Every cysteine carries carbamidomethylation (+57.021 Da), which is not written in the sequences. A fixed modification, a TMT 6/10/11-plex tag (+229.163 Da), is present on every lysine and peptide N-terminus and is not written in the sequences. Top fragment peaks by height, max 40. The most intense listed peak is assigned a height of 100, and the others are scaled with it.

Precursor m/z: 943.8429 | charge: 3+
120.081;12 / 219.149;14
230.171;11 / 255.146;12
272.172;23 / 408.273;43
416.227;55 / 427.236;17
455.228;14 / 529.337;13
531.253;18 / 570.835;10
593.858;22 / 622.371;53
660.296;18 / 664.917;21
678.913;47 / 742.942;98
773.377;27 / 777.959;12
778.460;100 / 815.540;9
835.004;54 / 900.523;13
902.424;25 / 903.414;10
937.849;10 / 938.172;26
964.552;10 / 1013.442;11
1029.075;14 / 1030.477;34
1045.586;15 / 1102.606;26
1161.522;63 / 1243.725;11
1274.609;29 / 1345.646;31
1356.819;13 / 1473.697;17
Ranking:
- LKDLEEGIQALMQELEDGSPR (prob. 99%)
Monoisotopic mass: 2828.4996 Da
Precursor mass error: +2.6 ppm
Matched intensity: 84%
Protein: Somatotropin (Gh1, P01244)
Order not shown by the fragments: L1-D3, L4-E5, G18-S19, P20-R21
Matched peaks: intact tag = 230.171 | y2-NH3 = 255.146 | y2 = 272.172 | b3++ = 408.273 | y4 = 416.227 | b5++ = 529.337 | y5 = 531.253 | b6++ = 593.858 | b7++ = 622.371 | y6 = 660.296 | b8++ = 678.913 | b9++ = 742.942 | y7 = 773.377 | b10++ = 778.460 | b3 = 815.540 | b11++ = 835.004 | b12++ = 900.523 | y8 = 902.424 | precursor-NH3+++ = 938.172 | b13++ = 964.552 | b14++ = 1029.075 | y9 = 1030.477 | y10 = 1161.522 | b7 = 1243.725 | y11 = 1274.609 | y12 = 1345.646 | b8 = 1356.819 | y13 = 1473.697

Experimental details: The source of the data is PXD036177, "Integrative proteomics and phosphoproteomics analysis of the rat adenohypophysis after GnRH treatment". In terms of species, the sample is from Rattus norvegicus. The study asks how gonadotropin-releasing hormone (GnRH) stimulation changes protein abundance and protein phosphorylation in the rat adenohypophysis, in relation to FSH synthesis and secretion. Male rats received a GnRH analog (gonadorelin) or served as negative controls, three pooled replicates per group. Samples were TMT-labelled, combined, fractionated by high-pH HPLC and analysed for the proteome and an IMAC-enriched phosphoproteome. The sample: material: adenohypophysis; multiplexed conditions: negative control and GnRH (gonadorelin) treated. The peptides result from digestion with trypsin. Data were collected with HCD fragmentation on Q Exactive HF.